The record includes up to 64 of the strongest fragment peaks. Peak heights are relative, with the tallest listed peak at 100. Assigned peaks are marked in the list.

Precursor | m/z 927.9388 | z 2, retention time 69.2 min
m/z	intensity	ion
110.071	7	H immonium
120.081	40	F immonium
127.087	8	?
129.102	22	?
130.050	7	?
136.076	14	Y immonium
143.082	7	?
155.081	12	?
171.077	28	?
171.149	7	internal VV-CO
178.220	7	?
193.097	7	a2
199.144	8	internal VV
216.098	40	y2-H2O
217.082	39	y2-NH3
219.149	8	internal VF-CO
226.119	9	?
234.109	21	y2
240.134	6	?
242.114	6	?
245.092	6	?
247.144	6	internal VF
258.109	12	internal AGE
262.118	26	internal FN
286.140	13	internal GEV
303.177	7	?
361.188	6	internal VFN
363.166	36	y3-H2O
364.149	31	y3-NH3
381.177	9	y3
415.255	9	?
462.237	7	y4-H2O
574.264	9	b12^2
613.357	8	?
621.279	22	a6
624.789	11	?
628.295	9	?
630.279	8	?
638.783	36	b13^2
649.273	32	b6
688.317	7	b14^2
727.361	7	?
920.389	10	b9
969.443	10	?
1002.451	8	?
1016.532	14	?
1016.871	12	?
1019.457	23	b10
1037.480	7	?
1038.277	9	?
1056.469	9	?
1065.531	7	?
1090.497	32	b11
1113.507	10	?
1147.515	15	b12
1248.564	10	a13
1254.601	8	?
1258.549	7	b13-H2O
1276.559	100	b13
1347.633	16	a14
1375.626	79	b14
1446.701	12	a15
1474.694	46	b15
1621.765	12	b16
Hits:
1. GYSFGHPSSVAGEVVFNT [99%]
Chemical formula: C84H119N21O27
Calculated mass: 1853.8584 Da
Mass error: +2.5 ppm
Bonds covered: 9 of 17
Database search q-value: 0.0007
Species: Homo sapiens
Observed mass: 1853.863 Da
Order not fixed by the main ion series: G1-H6, P7-S9, N17-T18

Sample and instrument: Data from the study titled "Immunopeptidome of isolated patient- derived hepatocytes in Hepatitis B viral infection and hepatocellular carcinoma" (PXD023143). Derived from Homo sapiens. The study maps HLA class I peptides presented by primary hepatocytes isolated from liver tissue of patients with HBV infection and/or hepatocellular carcinoma, to find HBV-derived and tumour-associated antigen peptides for immunotherapy. Hepatocytes from tumour-free and tumour tissues were isolated without perfusion, HLA-I complexes were immunoprecipitated, and the eluted peptides were identified by LC-MS/MS. Conditions of this sample: extract: HLA-I bound peptides (immunoprecipitation). Digestion enzyme: none used. Data were collected with HCD fragmentation on Orbitrap Fusion Lumos.